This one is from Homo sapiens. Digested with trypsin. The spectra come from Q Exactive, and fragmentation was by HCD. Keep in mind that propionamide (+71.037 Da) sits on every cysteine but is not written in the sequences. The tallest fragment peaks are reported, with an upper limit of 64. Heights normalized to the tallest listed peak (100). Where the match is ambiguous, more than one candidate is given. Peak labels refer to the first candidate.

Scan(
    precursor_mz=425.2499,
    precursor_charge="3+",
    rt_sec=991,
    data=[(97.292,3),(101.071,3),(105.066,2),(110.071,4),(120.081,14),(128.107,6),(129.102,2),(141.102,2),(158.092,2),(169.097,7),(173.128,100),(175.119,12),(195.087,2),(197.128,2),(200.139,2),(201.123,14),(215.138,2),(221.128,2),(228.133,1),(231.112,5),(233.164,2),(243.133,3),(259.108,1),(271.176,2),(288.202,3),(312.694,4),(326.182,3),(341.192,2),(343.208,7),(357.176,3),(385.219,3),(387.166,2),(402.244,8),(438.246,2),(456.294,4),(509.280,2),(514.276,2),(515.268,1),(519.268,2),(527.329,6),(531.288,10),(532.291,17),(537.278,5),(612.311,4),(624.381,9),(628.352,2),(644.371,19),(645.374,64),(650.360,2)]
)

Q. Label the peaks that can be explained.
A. 175.119 y1; 343.208 y3; 456.294 y4; 527.329 y5; 624.381 y6; 312.694 y6++; 195.087 b2; 537.278 b6; 650.360 b7; 158.092 y1-NH3; 326.182 y3-NH3; 519.268 b6-H2O; 509.280 a6; 110.071 Imm-H

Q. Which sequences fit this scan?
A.
1) GHGLTALPALPAR (99%)